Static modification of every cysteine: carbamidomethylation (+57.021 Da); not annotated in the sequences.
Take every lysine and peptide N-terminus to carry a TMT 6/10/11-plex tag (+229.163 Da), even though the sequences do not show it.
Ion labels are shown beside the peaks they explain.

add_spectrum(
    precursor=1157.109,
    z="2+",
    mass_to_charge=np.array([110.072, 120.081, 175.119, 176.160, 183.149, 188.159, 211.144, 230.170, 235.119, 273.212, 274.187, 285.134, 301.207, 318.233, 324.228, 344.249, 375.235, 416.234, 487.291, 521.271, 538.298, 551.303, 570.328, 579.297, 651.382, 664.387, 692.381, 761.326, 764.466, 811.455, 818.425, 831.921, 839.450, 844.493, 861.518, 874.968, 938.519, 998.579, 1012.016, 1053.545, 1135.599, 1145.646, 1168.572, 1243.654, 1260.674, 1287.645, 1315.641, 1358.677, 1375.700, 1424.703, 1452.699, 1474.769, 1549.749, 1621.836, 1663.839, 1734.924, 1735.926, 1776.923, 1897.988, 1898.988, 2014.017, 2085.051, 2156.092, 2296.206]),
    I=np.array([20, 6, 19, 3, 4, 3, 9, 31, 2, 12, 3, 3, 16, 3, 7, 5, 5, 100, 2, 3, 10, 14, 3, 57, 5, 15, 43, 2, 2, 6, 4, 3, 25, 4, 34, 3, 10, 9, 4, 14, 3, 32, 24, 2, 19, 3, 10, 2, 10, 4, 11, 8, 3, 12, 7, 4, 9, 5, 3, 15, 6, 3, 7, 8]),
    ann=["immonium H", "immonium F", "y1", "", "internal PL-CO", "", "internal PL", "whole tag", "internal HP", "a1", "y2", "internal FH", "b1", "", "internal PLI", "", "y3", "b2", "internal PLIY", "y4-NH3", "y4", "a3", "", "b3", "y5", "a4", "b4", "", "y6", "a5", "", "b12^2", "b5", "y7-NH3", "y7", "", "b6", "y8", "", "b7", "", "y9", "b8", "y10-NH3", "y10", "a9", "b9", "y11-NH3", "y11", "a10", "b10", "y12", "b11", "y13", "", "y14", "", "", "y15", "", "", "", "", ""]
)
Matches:
- ADYIFVDDFHPLIYTVR (confident)
Modified residues: only the fixed ones
Molecular formula: C108[13C]4H162N23[15N]O29
Explained intensity: 88%
Backbone bonds with an ion: 16 of 16
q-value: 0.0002
Observed mass: 2312.203 Da
Order not fixed by the main ion series: none

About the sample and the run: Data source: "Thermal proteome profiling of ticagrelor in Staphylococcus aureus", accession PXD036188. Sample species: Staphylococcus aureus. Experimental condition: tmt mix: ticagrelor doses and temperatures (2D thermal proteome profiling). For digestion, trypsin was used. MS used: Q Exactive.